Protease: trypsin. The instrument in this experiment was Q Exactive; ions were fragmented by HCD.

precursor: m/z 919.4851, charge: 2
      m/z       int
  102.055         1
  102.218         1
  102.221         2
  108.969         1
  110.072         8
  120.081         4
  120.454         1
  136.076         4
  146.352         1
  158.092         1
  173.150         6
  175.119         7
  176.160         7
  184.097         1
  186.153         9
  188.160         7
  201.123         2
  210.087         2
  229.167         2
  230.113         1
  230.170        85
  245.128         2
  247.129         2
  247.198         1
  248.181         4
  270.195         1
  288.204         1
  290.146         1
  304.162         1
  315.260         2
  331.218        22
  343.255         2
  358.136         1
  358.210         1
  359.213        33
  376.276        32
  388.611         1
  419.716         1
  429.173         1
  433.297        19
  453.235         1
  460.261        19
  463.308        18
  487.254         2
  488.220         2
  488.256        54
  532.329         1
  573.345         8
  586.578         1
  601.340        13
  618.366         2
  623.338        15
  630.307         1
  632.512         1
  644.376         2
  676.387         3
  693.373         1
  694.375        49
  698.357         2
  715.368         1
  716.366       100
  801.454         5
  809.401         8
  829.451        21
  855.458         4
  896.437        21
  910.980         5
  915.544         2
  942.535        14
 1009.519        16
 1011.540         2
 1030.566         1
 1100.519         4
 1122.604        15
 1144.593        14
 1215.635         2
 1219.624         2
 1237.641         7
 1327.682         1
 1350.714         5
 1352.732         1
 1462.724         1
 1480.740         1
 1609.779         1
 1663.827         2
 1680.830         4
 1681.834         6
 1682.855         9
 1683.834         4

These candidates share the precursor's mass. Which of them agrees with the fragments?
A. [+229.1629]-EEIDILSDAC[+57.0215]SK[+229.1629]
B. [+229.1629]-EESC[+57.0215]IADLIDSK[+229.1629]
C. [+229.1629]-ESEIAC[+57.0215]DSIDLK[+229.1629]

Option: A; peptide: [+229.1629]-EEIDILSDAC[+57.0215]SK[+229.1629]. Matched b and y ions by option: 18 for A, 6 for B and 3 for C.

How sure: 0.99
What each peak is: {"imm(E)": 102.06, "LS internal": 201.12, "tag ion": 230.17, "a1": 331.22, "b1": 359.21, "y1": 376.28, "a2": 460.26, "y2": 463.31, "b2": 488.26, "a3": 573.35, "b3": 601.34, "y3": 623.34, "y4": 694.38, "b4-H2O": 698.36, "b4": 716.37, "a5": 801.45, "y5": 809.40, "b5": 829.45, "y6": 896.44, "b6": 942.54, "y7": 1009.52, "y8": 1122.60, "b8": 1144.59, "b9": 1215.64, "y9-H2O": 1219.62, "y9": 1237.64, "y10": 1350.71, "y11-NH3": 1462.72}